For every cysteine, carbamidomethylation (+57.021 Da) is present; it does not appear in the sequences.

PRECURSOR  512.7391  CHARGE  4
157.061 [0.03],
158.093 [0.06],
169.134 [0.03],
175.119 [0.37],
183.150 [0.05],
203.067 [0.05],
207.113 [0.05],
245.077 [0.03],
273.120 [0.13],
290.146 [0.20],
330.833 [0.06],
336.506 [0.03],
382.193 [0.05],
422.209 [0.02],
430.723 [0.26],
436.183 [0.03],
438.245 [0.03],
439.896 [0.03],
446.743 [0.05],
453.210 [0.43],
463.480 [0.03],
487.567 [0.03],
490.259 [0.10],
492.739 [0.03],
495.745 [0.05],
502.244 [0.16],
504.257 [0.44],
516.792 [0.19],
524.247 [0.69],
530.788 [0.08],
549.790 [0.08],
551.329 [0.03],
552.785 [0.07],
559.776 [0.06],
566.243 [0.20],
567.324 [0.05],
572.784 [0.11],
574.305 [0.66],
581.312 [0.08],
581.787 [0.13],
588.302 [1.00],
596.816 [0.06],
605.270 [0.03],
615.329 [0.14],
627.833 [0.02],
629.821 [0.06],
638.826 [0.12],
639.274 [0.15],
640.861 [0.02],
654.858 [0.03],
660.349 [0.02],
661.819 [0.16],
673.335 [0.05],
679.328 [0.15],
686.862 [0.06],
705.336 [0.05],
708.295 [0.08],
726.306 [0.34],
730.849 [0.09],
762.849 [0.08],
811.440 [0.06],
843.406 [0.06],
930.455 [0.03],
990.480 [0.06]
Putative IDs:
1. DERFGVRFPAM[+15.9949]SDAYDR [99%]
Modifications: oxidation on M11
Chemical formula: C88H130N26O29S
Mass error: +2.7 ppm
Explained intensity: 60%
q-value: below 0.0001
Order not shown by the fragments: D1-E2, R3-G5, V6-R7
Peak assignments: 158.09 = y_1-NH3; 175.12 = y_1; 203.07 = internal SD; 245.08 = b_2; 273.12 = y_2-NH3; 290.15 = y_2; 336.51 = b_8^3+; 422.21 = b_7-NH3^2+; 430.72 = b_7^2+; 436.18 = y_3-NH3; 453.21 = y_3; 495.75 = b_8-NH3^2+; 504.26 = b_8^2+; 524.25 = y_4; 552.79 = b_9^2+; 588.30 = b_10^2+; 605.27 = b_5; 639.27 = y_5; 661.82 = b_11^2+; 705.34 = b_12^2+; 708.30 = y_6-H2O; 726.31 = y_6; 762.85 = b_13^2+; 843.41 = b_7-NH3; 990.48 = b_8-NH3

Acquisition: The study identifies MHC class II peptides from Francisella tularensis presented by mouse bone marrow-derived dendritic cells infected with the LVS strain or its dsbA deletion mutant, with lipopolysaccharide-stimulated uninfected cells as controls. It also compares the proteomes of in vitro cultured LVS and LVS dsbA mutant bacteria by label-free quantitation. Note that the peptides were measured with no protease digestion. The measurements were made on Q Exactive.